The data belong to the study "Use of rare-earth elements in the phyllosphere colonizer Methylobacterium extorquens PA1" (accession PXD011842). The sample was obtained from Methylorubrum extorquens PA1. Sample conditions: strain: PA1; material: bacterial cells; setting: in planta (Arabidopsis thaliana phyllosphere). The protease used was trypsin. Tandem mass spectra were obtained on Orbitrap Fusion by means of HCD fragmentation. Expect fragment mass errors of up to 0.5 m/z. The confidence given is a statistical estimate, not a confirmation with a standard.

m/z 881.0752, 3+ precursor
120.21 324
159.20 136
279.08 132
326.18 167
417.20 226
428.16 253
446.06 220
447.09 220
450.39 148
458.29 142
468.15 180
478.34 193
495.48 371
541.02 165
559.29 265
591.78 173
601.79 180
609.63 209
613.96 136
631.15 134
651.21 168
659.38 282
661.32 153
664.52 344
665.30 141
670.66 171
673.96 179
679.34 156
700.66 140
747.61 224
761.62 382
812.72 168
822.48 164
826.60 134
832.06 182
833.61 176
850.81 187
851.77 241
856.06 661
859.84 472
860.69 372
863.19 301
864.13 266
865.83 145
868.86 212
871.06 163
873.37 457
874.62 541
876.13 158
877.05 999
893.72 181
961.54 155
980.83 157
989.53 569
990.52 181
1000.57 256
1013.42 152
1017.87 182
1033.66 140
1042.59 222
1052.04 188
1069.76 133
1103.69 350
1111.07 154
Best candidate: IAC(+57.02)TLPFGDGSNGTFNPDLWMEAK (0.90)
Modified residues: carbamidomethylation on C3
Chemical formula: C117H173N29O37S2
Monoisotopic mass: 2640.1989 Da
Precursor error: +1.9 ppm
Share of listed intensity explained: 19%
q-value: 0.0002
Observed mass: 2640.204 Da
Annotated peaks: 478.34 y4, 664.52 y5, 447.09 y7++, 989.53 y8, 495.48 y8++, 1103.69 y9, 559.29 b5, 120.21 immonium F, 159.20 immonium W, 990.52 y8 iso1